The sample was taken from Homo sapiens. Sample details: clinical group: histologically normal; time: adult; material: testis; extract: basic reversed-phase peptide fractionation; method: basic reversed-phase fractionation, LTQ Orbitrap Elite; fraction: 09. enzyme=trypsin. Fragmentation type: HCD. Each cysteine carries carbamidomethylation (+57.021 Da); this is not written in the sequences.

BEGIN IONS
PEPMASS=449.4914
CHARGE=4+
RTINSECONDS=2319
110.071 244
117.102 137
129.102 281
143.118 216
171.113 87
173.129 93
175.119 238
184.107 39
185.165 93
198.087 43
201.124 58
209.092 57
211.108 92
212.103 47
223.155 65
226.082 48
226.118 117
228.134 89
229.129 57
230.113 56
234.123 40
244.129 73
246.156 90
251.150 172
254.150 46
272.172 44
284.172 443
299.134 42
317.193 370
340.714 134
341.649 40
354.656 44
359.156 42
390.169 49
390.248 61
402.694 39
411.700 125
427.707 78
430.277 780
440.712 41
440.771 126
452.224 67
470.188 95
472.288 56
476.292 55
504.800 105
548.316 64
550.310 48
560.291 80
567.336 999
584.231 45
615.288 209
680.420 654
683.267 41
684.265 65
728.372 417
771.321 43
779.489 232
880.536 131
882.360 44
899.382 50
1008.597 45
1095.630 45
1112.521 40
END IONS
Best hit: VQDKDNSGATVLHLAAR
ID confidence: 0.99
Next best: nothing close
Modifications: none | Formula: C75H127N25O26 | Calculated monoisotopic mass: 1793.9384 Da | Intensity explained: 66% | From protein: Espin (ESPN, B1AK53) | Position in protein: 97-113 | Taxon: Homo sapiens | Stretches of unproven order: V1-Q2, D3-N6
Ion assignments: 110.071 -> imm H | 173.129 -> internal TV-CO | 175.119 -> y1 | 201.124 -> internal TV | 211.108 -> b2-NH3 | 212.103 -> internal GAT-H2O | 223.155 -> internal LH-CO | 228.134 -> b2 | 229.129 -> y2-NH3 | 230.113 -> internal GAT | 244.129 -> internal DK | 246.156 -> y2 | 251.150 -> internal LH | 284.172 -> y5²⁺ | 317.193 -> y3 | 340.714 -> y6²⁺ | 359.156 -> internal DKD | 390.248 -> y7²⁺ | 430.277 -> y4 | 440.771 -> y8²⁺ | 476.292 -> y9²⁺ | 504.800 -> y10²⁺ | 548.316 -> y11²⁺ | 550.310 -> y5-NH3 | 567.336 -> y5 | 680.420 -> y6 | 779.489 -> y7 | 880.536 -> y8 | 1008.597 -> y10 | 1095.630 -> y11